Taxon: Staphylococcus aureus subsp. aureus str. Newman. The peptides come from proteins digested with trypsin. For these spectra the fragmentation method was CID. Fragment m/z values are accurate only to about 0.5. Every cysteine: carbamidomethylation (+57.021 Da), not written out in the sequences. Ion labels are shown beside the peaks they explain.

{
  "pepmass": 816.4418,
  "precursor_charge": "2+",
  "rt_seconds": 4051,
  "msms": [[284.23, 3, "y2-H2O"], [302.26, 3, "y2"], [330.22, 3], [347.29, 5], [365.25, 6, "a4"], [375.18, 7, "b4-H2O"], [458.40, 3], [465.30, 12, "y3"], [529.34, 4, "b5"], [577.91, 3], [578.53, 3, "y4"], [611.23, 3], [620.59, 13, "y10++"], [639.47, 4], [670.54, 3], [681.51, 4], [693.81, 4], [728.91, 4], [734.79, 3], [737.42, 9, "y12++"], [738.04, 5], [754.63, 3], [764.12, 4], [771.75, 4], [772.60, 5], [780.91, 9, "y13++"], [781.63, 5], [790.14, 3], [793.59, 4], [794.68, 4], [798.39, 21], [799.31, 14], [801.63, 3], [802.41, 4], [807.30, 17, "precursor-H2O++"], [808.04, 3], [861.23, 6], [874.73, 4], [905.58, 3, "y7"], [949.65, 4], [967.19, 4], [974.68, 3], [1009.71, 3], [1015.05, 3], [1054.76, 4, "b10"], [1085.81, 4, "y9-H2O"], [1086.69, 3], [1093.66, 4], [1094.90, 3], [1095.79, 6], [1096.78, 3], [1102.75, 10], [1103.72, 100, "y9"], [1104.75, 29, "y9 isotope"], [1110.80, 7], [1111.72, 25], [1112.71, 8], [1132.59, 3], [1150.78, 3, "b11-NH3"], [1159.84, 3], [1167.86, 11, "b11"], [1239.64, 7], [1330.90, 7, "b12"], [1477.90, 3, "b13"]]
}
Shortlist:
1. ASSFK(+8.01)PTNNVIYFK(+8.01)	near certain
Molecular formula: C64[13C]12H114N14[15N]4O21
Precursor mass error: +0.0 ppm
Matched intensity: 52%
Cleavages seen: 9 of 13
Protein's organism: Staphylococcus aureus
Observed mass: 1630.869 Da
Residues the ladder does not order: S3-F4, P6-T7, N8-V10